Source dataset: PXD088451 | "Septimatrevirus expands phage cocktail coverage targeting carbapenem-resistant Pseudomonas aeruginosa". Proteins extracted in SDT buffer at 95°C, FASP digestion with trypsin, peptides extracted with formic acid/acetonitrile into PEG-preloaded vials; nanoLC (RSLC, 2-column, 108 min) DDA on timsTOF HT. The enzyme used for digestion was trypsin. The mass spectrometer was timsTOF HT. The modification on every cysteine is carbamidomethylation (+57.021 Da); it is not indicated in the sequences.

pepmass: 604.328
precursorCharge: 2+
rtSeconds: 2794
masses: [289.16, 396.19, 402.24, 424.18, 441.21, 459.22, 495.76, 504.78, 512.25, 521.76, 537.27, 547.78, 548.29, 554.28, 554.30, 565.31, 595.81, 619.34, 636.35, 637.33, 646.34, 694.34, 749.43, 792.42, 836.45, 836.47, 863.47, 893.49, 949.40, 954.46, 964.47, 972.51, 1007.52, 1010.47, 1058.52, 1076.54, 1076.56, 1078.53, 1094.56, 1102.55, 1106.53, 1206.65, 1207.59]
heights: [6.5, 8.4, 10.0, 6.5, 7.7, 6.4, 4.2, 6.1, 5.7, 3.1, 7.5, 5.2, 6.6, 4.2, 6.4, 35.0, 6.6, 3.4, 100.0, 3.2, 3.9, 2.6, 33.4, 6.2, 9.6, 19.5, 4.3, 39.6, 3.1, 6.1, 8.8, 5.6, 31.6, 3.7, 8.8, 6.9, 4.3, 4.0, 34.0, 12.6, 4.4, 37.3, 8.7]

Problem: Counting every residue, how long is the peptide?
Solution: It has 11 residues.

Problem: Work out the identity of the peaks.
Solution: {"289.16": "y2", "402.24": "y3", "565.31": "y4", "636.35": "y5", "749.43": "y6", "836.47": "y7", "893.49": "y8", "1007.52": "y9", "1094.56": "y10", "547.78": "y10^2", "459.22": "b5", "548.29": "y4-NH3", "1076.56": "y10-H2O", "441.21": "b5-H2O", "554.30": "b6-H2O", "595.81": "p-NH3^2"}

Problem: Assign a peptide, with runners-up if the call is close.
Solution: ISNGSIAYINR (confidence 99%)

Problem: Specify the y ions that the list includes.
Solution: y2, y3, y4, y5, y6, y7, y8, y9 and y10.

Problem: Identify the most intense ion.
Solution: The peak at m/z 636.35 is y5: the last 5 residues (AYINR), charge 1+.